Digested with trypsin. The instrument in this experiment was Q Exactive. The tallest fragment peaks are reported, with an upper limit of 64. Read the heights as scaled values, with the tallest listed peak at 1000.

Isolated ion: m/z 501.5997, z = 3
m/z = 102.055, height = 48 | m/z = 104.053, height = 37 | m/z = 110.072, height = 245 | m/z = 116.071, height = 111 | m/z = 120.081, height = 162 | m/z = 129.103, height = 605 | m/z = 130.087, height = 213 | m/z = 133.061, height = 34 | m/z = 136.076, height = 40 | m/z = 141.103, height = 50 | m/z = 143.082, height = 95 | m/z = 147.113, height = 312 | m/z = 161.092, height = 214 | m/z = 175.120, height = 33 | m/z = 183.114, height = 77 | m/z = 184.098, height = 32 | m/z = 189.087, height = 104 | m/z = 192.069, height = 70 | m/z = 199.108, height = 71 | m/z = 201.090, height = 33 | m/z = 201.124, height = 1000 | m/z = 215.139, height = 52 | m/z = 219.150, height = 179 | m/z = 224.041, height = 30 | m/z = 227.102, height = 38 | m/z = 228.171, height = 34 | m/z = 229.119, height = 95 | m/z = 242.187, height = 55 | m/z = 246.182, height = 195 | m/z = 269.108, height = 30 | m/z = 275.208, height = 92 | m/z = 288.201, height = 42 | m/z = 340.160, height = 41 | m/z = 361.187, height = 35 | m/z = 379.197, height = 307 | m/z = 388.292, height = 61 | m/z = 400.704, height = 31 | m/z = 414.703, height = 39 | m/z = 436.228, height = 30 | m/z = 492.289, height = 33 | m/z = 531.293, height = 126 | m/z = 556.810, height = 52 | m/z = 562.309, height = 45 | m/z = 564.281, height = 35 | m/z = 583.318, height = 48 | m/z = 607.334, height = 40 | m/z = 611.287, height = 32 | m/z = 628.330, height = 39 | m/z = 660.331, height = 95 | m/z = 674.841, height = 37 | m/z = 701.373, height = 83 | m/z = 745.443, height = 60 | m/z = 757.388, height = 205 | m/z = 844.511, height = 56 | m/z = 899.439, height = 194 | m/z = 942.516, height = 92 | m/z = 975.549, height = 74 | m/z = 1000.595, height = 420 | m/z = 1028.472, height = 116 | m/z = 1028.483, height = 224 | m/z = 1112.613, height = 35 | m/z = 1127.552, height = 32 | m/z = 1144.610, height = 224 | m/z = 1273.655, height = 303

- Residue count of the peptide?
  The peptide is 13 residues long.

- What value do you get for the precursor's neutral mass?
  Neutral mass: 1501.777 Da; formula: (m/z − 1.00728) × 3.

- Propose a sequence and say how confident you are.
  1. TSTTHMVDEILKK | high, 99%

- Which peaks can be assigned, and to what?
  {"y1": 147.113, "y2": 275.208, "y3": 388.292, "y6": 745.443, "y7": 844.511, "y8": 975.549, "y9": 1112.613, "y9++": 556.810, "y10++": 607.334, "y12++": 701.373, "b2": 189.087, "y1-H2O": 129.103, "y1-NH3": 130.087, "a2": 161.092, "int. TTH": 340.160, "imm. E": 102.055, "imm. M": 104.053, "imm. H": 110.072}

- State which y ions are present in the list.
  y1, y2, y3, y6, y7, y8, y9, y10 and y12.

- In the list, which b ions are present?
  b2.